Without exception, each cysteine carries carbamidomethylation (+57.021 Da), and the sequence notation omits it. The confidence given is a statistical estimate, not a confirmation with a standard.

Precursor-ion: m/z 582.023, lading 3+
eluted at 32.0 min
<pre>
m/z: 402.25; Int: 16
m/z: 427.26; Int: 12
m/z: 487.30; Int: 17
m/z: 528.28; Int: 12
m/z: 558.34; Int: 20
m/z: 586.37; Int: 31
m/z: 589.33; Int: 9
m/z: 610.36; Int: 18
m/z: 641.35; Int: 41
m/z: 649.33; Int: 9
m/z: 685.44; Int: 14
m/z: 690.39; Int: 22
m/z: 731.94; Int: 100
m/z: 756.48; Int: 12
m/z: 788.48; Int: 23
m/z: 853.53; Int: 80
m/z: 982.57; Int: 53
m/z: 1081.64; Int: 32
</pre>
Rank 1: APIPVGKVEPAVAIVQR
Probability: 0.99
Lower-ranked matches: none
PTMs: none | Chemical formula: C80H138N22O21 | Calculated mass: 1743.0407 Da | Backbone bonds with an ion: 9 of 16 | Order not shown by the fragments: A1-P2, P4-K7, A13-I14, V15-R17
Annotated peaks: y3 at 402.25, y5 at 586.37, y6 at 685.44, y7 at 756.48, y8 at 853.53, y8 2+ at 427.26, y9 at 982.57, y10 at 1081.64, y14 2+ at 731.94, y15 2+ at 788.48, int(PVGKVE) at 610.36

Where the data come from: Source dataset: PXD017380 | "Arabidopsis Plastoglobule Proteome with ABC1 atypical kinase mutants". The sample was prepared from Arabidopsis thaliana. Sample conditions: strain: Col-0; time: 2.5 weeks growth; medium: soil, 16 hour photoperiod. Proteins were digested with trypsin. Measured on Q Exactive.